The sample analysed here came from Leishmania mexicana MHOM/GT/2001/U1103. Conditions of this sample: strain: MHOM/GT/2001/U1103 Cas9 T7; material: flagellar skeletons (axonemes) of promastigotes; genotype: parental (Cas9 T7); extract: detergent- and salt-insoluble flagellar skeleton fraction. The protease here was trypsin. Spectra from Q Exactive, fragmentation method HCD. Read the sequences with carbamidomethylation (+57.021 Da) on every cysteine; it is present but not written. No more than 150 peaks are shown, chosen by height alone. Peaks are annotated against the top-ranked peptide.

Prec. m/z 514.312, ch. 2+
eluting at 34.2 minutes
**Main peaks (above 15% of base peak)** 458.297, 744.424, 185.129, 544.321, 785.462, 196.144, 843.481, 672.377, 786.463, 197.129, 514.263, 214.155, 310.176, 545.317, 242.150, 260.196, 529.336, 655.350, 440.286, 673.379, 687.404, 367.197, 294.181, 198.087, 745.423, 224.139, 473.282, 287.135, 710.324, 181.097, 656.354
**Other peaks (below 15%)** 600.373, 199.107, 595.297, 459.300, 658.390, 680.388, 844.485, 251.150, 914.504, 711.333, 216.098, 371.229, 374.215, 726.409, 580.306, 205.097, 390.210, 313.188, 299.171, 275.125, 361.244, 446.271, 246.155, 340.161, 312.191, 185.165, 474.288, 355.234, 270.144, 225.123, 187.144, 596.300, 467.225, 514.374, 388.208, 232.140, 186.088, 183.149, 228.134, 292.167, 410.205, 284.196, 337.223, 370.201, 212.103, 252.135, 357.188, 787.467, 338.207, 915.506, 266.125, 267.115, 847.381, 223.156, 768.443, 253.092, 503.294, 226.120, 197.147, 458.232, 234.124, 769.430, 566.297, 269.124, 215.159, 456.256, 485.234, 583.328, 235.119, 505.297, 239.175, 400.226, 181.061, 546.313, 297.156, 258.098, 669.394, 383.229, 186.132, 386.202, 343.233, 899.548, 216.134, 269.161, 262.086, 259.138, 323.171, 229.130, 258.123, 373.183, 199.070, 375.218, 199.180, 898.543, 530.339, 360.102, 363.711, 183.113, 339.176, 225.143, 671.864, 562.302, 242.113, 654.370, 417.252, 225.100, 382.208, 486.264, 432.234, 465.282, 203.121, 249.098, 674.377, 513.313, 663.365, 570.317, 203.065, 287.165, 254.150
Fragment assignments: 260.196 y2 +IK | 361.244 y3 +T | 458.297 y4 +P | 529.336 y5 +A | 600.373 y6 +A | 687.404 y7 +S | 744.424 y8 +G | 185.129 b2 +AL | 284.196 b3 +V | 343.233 y3-18 | 440.286 y4-18 | 669.394 y7-18 | 726.409 y8-18 | 363.711 y8-18^2 | 198.087 int(GSA-18) | 216.098 int(GSA) | 252.135 int(APT-18) | 270.144 int(APT) | 287.135 int(GSAA) | 294.181 int(PTI-18) | 312.191 int(PTI) | 383.229 int(APTI) | 186.132 b2 M+1 | 459.300 y4 M+1 | 530.339 y5 M+1 | 745.423 y8 M+1
Rank 1: ALVGSAAPTIK
Match confidence: 99%
Modifications: none
Calculated monoisotopic mass: 1026.6073 Da
Share of listed intensity explained: 32%
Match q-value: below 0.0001
Source protein: DUF4139 domain-containing protein (LMXM_08_29_2100, E9ALL3)
Protein positions: 385-395
Protein's organism: Leishmania mexicana
Precursor neutral mass: 1026.609 Da
Residues the ladder does not order: A1-L2, I10-K11